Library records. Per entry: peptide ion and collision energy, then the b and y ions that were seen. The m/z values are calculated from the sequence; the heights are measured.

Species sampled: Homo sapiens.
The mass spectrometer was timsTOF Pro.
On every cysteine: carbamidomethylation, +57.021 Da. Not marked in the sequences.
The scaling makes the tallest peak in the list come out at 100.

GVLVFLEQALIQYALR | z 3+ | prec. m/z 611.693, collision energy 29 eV
1204.668=34% [y(10)]
1075.626=57% [y(9)]
1070.625=38% [b(10)]
957.540=62% [b(9)]
947.567=30% [y(8)]
876.530=6% [y(7)]
763.446=74% [y(6)]
659.380=50% [y(11)^2]
650.362=32% [y(5)]
629.402=48% [b(6)]
522.303=80% [y(4)]
369.250=98% [b(4)]
359.240=100% [y(3)]

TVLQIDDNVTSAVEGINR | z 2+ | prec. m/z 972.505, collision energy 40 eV
1502.745=24% [y(14)]
1485.743=41% [b(14)]
1389.661=18% [y(13)]
1356.701=7% [b(13)]
1274.634=22% [y(12)]
1257.632=21% [b(12)]
1186.595=14% [b(11)]
1159.607=11% [y(11)]
1099.563=29% [b(10)]
1045.564=18% [y(10)]
998.515=45% [b(9)]
946.495=47% [y(9)]
899.447=18% [b(8)]
845.448=57% [y(8)]
785.404=21% [b(7)]
758.416=40% [y(7)]
687.378=44% [y(6)]
670.377=33% [b(6)]
588.310=100% [y(5)]
555.350=36% [b(5)]
459.267=67% [y(4)]
442.266=20% [b(4)]
402.246=16% [y(3)]
314.207=55% [b(3)]
289.162=60% [y(2)]

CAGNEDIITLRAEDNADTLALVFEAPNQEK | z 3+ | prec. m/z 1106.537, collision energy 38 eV
1316.632=40% [b(24)^2]
1245.647=64% [y(11)]
1178.576=69% [b(22)^2]
1174.610=100% [y(10)]
1129.042=48% [b(21)^2]
1072.500=64% [b(20)^2]
1061.526=54% [y(9)]
962.458=21% [y(8)]
937.960=72% [y(17)^2]
929.915=69% [b(17)^2]
815.389=97% [y(7)]
760.293=39% [b(7)]
686.347=54% [y(6)]
615.310=79% [y(5)]

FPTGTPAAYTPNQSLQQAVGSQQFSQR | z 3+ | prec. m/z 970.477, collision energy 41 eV
1218.579=56% [b(12)]
937.449=57% [y(8)]
618.310=100% [y(11)^2]